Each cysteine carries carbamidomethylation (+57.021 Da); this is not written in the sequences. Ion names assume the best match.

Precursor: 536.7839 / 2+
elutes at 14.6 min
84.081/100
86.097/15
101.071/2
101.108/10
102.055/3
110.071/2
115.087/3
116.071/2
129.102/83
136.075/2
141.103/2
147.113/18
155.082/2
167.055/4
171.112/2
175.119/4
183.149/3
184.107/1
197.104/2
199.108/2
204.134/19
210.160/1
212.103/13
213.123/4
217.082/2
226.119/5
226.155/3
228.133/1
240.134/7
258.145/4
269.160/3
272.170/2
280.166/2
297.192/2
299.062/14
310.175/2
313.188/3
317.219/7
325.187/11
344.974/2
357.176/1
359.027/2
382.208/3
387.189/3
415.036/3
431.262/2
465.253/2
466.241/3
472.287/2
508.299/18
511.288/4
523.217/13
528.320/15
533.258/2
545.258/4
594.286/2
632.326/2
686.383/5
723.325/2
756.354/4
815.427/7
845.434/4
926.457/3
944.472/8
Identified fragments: immonium K-NH3 (84.081) | immonium L/I (86.097) | a1 (101.108) | immonium E (102.055) | y1-H2O (129.102) | y1 (147.113) | y2 (204.134) | b2-H2O (240.134) | b2 (258.145) | y3 (317.219) | internal PNL (325.187) | internal PNLG (382.208) | b3 (387.189) | y4 (431.262) | y5-NH3 (511.288) | y5 (528.320) | b5 (545.258) | y7 (686.383) | b7 (756.354) | y8 (815.427) | b9 (926.457) | y9 (944.472)
Best match: KEEGTPNLGK
Conf.: 99%
Chemical formula: C45H77N13O17 | Calculated mass: 1071.5560 Da | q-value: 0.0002 | Protein: Ribosome-binding protein 1 (RRBP1, Q28298) | Location: 431-440 | Neutral mass: 1071.553 Da | Order not shown by the fragments: G4-T5

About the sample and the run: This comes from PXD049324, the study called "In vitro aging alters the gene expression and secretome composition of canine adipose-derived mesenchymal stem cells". Sample organism: Canis lupus familiaris. Sample details: strain: adipose-derived mesenchymal stem cells; material: secretome (conditioned culture medium); health: healthy donor; medium: serum-free DMEM low glucose, 48 h; extract: TCA/deoxycholate protein precipitation, trypsin digest. The proteins underwent trypsin digestion. MS used: Q Exactive Plus.